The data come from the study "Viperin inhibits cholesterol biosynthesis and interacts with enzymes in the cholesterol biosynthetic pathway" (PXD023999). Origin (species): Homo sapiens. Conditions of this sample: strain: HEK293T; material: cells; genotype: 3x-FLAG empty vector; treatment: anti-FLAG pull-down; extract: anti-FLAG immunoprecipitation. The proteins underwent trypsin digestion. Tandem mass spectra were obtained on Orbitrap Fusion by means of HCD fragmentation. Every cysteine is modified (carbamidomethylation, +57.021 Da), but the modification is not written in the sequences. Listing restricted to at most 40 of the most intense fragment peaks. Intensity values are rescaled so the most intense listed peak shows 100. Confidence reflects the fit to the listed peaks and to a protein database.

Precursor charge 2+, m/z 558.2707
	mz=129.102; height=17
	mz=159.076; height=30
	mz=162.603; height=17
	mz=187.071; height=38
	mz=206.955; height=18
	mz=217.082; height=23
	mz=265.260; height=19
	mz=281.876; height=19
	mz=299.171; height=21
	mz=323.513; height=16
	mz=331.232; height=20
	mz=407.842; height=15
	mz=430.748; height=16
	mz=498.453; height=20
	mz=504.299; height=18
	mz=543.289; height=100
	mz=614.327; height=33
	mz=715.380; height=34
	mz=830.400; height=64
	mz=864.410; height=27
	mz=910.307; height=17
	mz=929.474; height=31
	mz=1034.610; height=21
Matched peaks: 543.289 = y5, 830.400 = y8, 187.071 = b2, 715.380 = y7, 614.327 = y6, 929.474 = y9, 159.076 = a2, 217.082 = int. DT, 129.102 = y1-H2O
Rank 1: GEVDTAPQGNK (secure)
Modifications: none; Precursor error: +1.2 ppm; Bond coverage: 5 of 10; Protein: DNA-binding protein RFX5 (RFX5, P48382); Organism: Homo sapiens